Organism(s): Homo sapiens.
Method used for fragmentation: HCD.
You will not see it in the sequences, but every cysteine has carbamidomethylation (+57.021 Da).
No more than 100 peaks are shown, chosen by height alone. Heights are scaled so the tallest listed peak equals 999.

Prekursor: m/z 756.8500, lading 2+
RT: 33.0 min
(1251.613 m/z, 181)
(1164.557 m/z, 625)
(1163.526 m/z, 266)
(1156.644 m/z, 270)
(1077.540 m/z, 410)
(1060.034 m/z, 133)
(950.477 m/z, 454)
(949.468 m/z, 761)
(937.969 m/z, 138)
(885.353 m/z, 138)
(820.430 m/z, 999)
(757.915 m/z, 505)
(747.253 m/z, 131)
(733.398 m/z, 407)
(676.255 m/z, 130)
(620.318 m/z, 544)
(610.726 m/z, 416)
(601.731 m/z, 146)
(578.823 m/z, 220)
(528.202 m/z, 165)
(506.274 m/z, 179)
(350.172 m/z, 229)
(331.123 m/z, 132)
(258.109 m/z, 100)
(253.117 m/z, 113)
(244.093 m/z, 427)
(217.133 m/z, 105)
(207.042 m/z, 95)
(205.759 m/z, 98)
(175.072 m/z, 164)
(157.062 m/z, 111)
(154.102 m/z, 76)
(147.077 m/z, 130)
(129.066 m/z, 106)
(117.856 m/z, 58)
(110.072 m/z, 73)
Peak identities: 820.430 -> y7; 949.468 -> y8; 1164.557 -> y10; 620.318 -> y5; 950.477 -> y8 isotope; 244.093 -> b3-H2O; 1077.540 -> y9; 733.398 -> y6; 1163.526 -> b11; 350.172 -> y3; 1251.613 -> y11; 506.274 -> y4; 175.072 -> b2; 331.123 -> b4-H2O; 676.255 -> b7-NH3; 147.077 -> a2; 253.117 -> y2; 157.062 -> b2-H2O; 258.109 -> QE internal
Ranking:
- SSSSSQESLNRPFS (confident, 99%)
Explained intensity: 69%
Species: Homo sapiens
Measured neutral mass: 1511.685 Da
Residues the ladder does not order: F13-S14